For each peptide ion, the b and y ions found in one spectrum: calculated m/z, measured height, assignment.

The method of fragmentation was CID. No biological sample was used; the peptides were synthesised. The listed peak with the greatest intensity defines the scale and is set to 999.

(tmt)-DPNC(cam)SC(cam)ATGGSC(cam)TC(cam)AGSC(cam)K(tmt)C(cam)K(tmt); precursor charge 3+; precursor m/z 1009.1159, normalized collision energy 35
345.197 203 b1
376.276 62 y1
447.286 16 y3++
527.301 31 y4++
536.306 62 y2
556.293 47 b3
570.817 31 y5++
599.328 109 y6++
634.846 94 y7++
714.862 94 y8++
716.323 78 b4
765.386 62 y9++
803.356 62 b5
845.401 78 y10++
888.917 125 y11++
893.564 109 y3
917.428 78 y12++
945.938 281 y13++
963.386 203 b6
996.462 78 y14++
1031.981 62 y15++
1034.423 78 b7
1053.595 78 y4
1111.996 94 y16++
1135.471 94 b8
1140.627 78 y5
1155.512 62 y17++
1192.492 47 b9
1197.648 234 y6
1235.527 109 y18++
1245.521 47 b19++
1249.514 47 b10
1268.686 109 y7
1292.549 47 y19++
1325.536 62 b20++
1336.546 31 b11
1341.075 999 y20++
1428.716 94 y8
1496.577 16 b12
1529.764 16 y9
1597.624 16 b13
1689.795 16 y10
1890.870 31 y13

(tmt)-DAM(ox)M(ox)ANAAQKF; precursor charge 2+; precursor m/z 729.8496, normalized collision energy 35
294.181 254 y2
345.197 163 b1
375.201 18 y7++
416.234 200 b2
422.240 73 y3
448.718 54 y8++
493.277 109 y4
522.236 18 y9++
557.755 54 y10++
563.270 200 b3
564.314 835 y5
647.310 781 b10++
678.357 127 y6
710.305 145 b4
781.342 200 b5
895.385 182 b6
896.429 91 y8
966.422 327 b7
1037.459 636 b8
1114.502 127 y10
1165.518 999 b9

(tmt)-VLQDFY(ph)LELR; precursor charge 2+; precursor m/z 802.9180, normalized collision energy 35
288.203 260 y2
329.239 310 b1
387.183 10 y5++
417.246 40 y3
442.323 280 b2
530.330 50 y4
570.381 230 b3
638.802 50 y9++
685.408 999 b4
773.359 140 y5
832.477 190 b5
920.428 909 y6
1035.455 290 y7
1075.506 190 b6
1163.513 40 y8
1188.590 130 b7
1276.597 430 y9
1317.633 509 b8
1430.717 180 b9

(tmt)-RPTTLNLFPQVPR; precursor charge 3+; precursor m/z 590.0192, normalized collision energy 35
272.172 80 y2
292.690 10 b3++
298.679 180 y5++
343.213 40 b4++
371.240 60 y3
372.214 40 y6++
386.271 70 b1
399.755 40 b5++
456.777 759 b6++
483.324 20 b2
485.777 10 y8++
499.299 569 y4
513.319 999 b7++
596.352 709 y5
635.379 50 b9++
685.419 60 b4
691.893 10 y12++
699.409 380 b10++
743.420 320 y6
748.943 220 b11++
797.469 20 b12++
798.503 50 b5
856.504 100 y7
912.546 90 b6
970.547 60 y8
1025.630 140 b7
1083.631 20 y9
1172.699 100 b8

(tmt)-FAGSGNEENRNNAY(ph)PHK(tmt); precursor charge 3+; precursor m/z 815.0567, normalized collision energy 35
257.171 10 y2++
305.697 30 y3++
376.276 549 y1
377.239 230 b1
427.212 20 y4++
448.276 120 b2
462.731 30 y5++
505.297 110 b3
513.335 120 y2
519.752 40 y6++
576.774 70 y7++
592.329 170 b4
610.387 889 y3
646.315 370 b10++
649.351 60 b5
654.824 190 y8++
703.337 719 b11++
711.846 559 y9++
760.358 959 b12++
763.394 390 b6
795.877 609 b13++
840.888 10 y11++
853.417 70 y4
892.436 350 b7
897.910 50 y12++
917.391 999 b14++
924.454 340 y5
926.420 130 y13++
965.918 60 b15++
969.936 70 y14++
998.447 200 y15++
1021.479 529 b8
1034.447 410 b16++
1038.497 130 y6
1135.522 350 b9
1152.540 130 y7
1291.623 30 b10
1405.666 20 b11
1422.684 10 y9
1519.709 20 b12
1590.746 20 b13
1833.776 20 b14

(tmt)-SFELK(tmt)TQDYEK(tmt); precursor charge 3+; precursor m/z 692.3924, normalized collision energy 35
317.202 40 b1
376.276 120 y1
464.271 30 b2
505.318 50 y2
506.761 10 y6++
532.331 90 b5++
582.855 50 b6++
593.313 140 b3
646.884 100 b7++
668.382 559 y3
685.390 10 y7++
704.398 999 b8++
706.397 50 b4
741.932 210 y8++
783.409 100 y4
785.930 50 b9++
806.453 60 y9++
850.451 170 b10++
879.988 140 y10++
911.467 40 y5
1012.515 80 y6
1063.655 10 b5
1407.788 20 b8

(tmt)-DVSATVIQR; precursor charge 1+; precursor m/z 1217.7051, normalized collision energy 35
416.262 10 y3
444.266 20 b2
531.298 30 b3
602.335 40 b4
687.415 10 y6
703.382 90 b5
774.447 40 y7
802.451 140 b6
873.515 999 y8
915.535 160 b7
1043.593 170 b8

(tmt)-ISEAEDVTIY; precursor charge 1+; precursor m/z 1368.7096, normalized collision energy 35
430.286 20 b2
559.329 90 b3
630.366 70 b4
759.409 150 b5
874.436 999 b6
973.504 709 b7
1074.552 569 b8
1187.636 539 b9

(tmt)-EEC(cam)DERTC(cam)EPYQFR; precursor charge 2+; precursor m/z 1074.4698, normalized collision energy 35
322.187 10 y2
359.213 50 b1
450.246 20 y3
488.255 90 b2
613.309 20 y4
628.796 60 y9++
648.286 60 b3
655.271 10 b8++
693.317 240 y10++
710.362 669 y5
719.792 50 b9++
763.313 999 b4
768.319 10 b10++
830.846 140 y12++
839.405 50 y6
849.850 30 b11++
892.356 210 b5
895.367 380 y13++
913.880 110 b12++
987.414 160 b13++
999.435 120 y7
1048.457 120 b6
1100.483 160 y8
1149.504 20 b7
1256.584 110 y9
1309.535 30 b8
1385.627 430 y10
1438.578 350 b9
1500.654 20 y11
1660.684 10 y12
1698.694 20 b11
1826.752 10 b12
1973.821 60 b13

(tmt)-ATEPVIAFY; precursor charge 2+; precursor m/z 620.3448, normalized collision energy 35
329.150 387 y2
400.187 161 y3
513.271 97 y4
531.298 97 b3
709.392 32 y6
727.419 161 b5
840.503 387 b6
911.540 999 b7
1058.608 64 b8

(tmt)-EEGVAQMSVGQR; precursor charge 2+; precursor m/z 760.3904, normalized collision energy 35
303.178 20 y2
359.213 400 b1
360.199 150 y3
459.267 100 y4
488.255 529 b2
516.766 20 y10++
545.277 410 b3
546.299 260 y5
644.345 709 b4
677.340 260 y6
715.382 470 b5
805.398 220 y7
843.441 739 b6
876.436 689 y8
974.481 370 b7
975.504 300 y9
1032.526 999 y10
1061.513 460 b8
1160.582 180 b9
1161.568 679 y11
1217.603 140 b10
1345.662 250 b11

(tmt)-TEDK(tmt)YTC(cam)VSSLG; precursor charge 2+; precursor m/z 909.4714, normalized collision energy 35
331.218 25 b1
460.260 76 b2
575.287 531 b3
598.832 101 b6++
622.286 13 y6
678.847 405 b7++
679.845 202 y10++
728.381 696 b8++
744.366 13 y11++
771.897 721 b9++
815.413 999 b10++
871.955 645 b11++
886.398 38 y8
932.545 51 b4
1095.609 89 b5
1196.656 63 b6
1243.655 392 y9
1356.687 13 b7
1358.682 63 y10
1455.755 38 b8
1487.725 25 y11

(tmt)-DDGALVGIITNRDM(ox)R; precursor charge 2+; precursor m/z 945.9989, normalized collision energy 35
322.154 272 y2
345.197 91 b1
460.224 363 b2
716.390 908 y13++
773.904 908 y14++
800.435 91 b6
858.943 91 b14++
1431.774 182 y13
1569.843 999 b13